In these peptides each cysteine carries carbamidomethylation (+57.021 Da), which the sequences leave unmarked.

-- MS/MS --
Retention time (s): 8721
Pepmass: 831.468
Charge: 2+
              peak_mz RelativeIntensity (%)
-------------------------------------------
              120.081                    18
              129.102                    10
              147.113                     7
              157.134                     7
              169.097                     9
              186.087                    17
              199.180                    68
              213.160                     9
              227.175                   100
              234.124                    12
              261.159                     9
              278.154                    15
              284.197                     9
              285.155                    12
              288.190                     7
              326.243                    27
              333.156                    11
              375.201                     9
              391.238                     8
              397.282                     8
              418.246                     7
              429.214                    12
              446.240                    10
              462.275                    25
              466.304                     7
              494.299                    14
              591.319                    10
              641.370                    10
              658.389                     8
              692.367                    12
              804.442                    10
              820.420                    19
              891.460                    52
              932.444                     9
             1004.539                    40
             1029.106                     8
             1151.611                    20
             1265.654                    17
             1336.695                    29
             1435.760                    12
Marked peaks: y1 (147.113), y2 (278.154), y3 (391.238), y4 (462.275), y5 (591.319), y6 (692.367), y7 (820.420), y8 (891.460), y9 (1004.539), y10 (1151.611), y11 (1265.654), y12 (1336.695), y13 (1435.760), b2 (227.175), b3 (326.243), b4 (397.282), b6 (658.389), y1-18 (129.102), b5-17 (494.299), b6-17 (641.370), a2 (199.180), internal AN (186.087), internal LV (213.160), internal FL (261.159), internal LVA (284.197), internal VAN (285.155), internal ANF (333.156), internal NFL (375.201), internal ANFL (446.240), F immonium (120.081)
Interpretation: ILVANFLAQTEALMK (0.99)
Mods: none
Theoretical neutral mass: 1660.9222 Da
Backbone bonds with an ion: 13 of 14
Precursor neutral mass: 1660.921 Da
Stretches of unproven order: none

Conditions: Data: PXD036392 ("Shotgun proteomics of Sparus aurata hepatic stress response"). The sample material stems from Sparus aurata. Recorded for this sample: material: liver; trial: net handling; time: 45 days. The proteins had been digested by trypsin. Acquired on Q Exactive.